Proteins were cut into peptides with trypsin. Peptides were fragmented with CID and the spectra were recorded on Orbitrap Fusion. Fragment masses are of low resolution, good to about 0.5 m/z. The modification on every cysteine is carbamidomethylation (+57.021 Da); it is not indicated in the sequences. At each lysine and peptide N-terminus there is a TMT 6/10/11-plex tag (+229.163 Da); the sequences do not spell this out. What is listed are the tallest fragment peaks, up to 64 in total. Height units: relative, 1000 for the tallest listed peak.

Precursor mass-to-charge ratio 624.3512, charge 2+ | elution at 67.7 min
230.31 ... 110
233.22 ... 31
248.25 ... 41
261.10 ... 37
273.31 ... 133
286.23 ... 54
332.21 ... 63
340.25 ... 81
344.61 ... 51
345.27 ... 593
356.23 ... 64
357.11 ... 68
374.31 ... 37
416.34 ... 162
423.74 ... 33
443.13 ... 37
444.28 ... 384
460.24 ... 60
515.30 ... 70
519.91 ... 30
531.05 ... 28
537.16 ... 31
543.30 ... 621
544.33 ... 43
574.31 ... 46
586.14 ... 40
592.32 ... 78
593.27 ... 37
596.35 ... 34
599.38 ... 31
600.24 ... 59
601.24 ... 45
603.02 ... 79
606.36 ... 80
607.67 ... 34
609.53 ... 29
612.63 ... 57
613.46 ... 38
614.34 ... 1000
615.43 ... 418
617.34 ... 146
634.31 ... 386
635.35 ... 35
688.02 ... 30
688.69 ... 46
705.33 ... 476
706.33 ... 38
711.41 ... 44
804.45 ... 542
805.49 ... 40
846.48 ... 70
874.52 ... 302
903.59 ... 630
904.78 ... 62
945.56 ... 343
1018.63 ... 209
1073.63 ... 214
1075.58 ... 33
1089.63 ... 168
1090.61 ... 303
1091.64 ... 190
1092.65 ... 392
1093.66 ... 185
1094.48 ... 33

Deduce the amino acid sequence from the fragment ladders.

The precursor at m/z 624.3512 with charge 2+ has a neutral mass of 1246.688 Da.

With water plus a proton (19.018) as the starting point, the y ladder from the C-terminus reads:
y(n) 374.31: +355.29 = a stretch of undetermined residues
y(n) 634.31: +260.00 = a gap, perhaps E + M, or F + L/I, or L/I + M(+15.99), or P + Y
y(n) 705.33: +71.02 = A
y(n) 804.45: +99.12 = V
y(n) 903.59: +99.14 = V
Last y -> MH+ (whole peptide): 344.11 = D with the terminal +229.16

The b-ion series, read from the N-terminus, with a start of 1.007 (one proton):
b1 345.27: +344.26 = D with the terminal +229.16
b2 444.28: +99.01 = V
b3 543.30: +99.02 = V
b4 614.34: +71.04 = A
b5 711.41: +97.07 = P
b6 874.52: +163.11 = Y
b7 945.56: +71.04 = A
b8 1073.63: +128.07 = Q
Difference between MH+ less water and the last b ion: 156.05 = R

The matched peptide reads DVVAPYAQR and has a calculated mass of 1246.687 Da.

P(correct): 99%
Fragment annotation:
374.31 → y3
634.31 → y5
705.33 → y6
804.45 → y7
903.59 → y8
345.27 → b1
444.28 → b2
543.30 → b3
614.34 → b4
711.41 → b5
874.52 → b6
945.56 → b7
1073.63 → b8
286.23 → y2-NH3
356.23 → y3-H2O
357.11 → y3-NH3
617.34 → y5-NH3
596.35 → b4-H2O
416.34 → a2
515.30 → a3
846.48 → a6
544.33 → b3 13C
635.35 → y5 13C
706.33 → y6 13C
805.49 → y7 13C
904.78 → y8 13C